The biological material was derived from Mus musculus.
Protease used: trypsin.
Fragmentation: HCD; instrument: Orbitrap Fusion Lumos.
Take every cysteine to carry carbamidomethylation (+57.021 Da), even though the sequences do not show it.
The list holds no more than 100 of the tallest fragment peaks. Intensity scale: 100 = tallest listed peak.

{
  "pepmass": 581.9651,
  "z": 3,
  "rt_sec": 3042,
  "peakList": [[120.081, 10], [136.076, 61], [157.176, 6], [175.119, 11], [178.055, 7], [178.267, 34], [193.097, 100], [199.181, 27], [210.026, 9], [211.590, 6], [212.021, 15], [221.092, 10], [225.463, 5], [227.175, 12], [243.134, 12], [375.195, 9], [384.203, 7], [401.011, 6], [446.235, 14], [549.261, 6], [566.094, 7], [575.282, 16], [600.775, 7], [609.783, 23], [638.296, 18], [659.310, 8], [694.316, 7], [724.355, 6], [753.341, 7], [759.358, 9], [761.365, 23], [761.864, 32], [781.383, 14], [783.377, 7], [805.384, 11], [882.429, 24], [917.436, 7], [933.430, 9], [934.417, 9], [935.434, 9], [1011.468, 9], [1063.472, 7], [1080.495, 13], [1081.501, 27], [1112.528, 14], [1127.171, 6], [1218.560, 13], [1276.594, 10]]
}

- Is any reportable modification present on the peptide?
  Modifications to report: none.

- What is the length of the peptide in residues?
  It has 14 residues.

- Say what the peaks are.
  175.119: y1 +R, 724.355: y5, 781.383: y6 +G, 882.429: y7 +T, 1011.468: y8 +E, 1112.528: y9 +T, 638.296: y10++ +Y, 759.358: y12++ +LE, 227.175: b2 +LL, 199.181: a2, 136.076: imm. Y

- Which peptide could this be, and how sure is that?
  LLLEYTETGYEEKR - 99%

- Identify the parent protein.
  Glutathione S-transferase Mu 6 (Gstm6, O35660), residues 19 to 32.

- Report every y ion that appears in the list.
  y1, y5, y6, y7, y8, y9, y10 and y12.

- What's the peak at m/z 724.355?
  The ion y5 accounts for m/z 724.355: the last 5 residues (YEEKR), charge 1+.